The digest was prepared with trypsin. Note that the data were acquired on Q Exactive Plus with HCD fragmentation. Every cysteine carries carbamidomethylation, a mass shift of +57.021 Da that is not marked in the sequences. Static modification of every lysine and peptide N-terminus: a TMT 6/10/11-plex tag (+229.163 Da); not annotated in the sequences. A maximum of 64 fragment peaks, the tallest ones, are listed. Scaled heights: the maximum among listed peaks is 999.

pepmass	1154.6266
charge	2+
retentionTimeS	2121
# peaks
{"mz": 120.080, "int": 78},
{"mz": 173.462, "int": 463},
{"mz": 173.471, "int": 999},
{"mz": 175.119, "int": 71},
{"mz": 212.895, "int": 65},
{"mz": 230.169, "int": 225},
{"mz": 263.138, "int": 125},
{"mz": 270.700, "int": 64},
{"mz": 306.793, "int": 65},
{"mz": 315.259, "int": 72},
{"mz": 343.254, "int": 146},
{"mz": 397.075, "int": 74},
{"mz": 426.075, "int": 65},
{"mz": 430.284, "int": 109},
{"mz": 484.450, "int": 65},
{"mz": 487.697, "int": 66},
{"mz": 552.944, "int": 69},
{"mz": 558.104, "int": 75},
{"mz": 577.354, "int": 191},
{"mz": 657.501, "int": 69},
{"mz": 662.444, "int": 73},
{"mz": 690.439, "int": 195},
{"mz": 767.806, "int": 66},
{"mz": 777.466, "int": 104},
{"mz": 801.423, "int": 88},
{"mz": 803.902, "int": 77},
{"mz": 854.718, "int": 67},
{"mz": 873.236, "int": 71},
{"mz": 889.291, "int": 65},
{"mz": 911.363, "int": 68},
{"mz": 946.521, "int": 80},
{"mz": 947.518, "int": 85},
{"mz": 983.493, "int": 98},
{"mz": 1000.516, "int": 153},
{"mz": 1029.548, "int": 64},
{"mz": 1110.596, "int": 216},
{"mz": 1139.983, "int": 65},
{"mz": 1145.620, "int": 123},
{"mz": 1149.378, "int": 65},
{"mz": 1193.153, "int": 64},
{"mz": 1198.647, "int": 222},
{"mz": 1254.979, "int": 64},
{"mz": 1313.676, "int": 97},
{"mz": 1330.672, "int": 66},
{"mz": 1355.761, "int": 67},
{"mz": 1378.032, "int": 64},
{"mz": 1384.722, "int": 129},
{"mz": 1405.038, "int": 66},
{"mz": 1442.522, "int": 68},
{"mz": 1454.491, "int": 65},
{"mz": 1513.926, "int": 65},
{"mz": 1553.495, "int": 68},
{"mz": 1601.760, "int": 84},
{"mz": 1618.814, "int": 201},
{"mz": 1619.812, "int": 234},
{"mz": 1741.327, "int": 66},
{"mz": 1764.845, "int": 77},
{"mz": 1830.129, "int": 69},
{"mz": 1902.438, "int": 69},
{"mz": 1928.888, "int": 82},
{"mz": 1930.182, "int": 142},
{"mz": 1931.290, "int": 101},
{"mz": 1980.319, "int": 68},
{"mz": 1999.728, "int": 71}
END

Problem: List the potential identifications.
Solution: LSFISFADVVQAEQQQLR
ID confidence: near certain, 99%

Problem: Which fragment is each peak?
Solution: y(1)+ (175.119); y(6)+ (801.423); y(8)+ (1000.516); y(10)+ (1198.647); y(11)+ (1313.676); y(12)+ (1384.722); y(14)+ (1618.814); y(17)++ (983.493); b(1)+ (343.254); b(2)+ (430.284); b(3)+ (577.354); b(4)+ (690.439); b(5)+ (777.466); b(8)+ (1110.596); a(1)+ (315.259); a(4)+ (662.444); prec-H2O++ (1145.620); F immonium (120.080); whole tag (230.169); y(14)+ isotope (1619.812)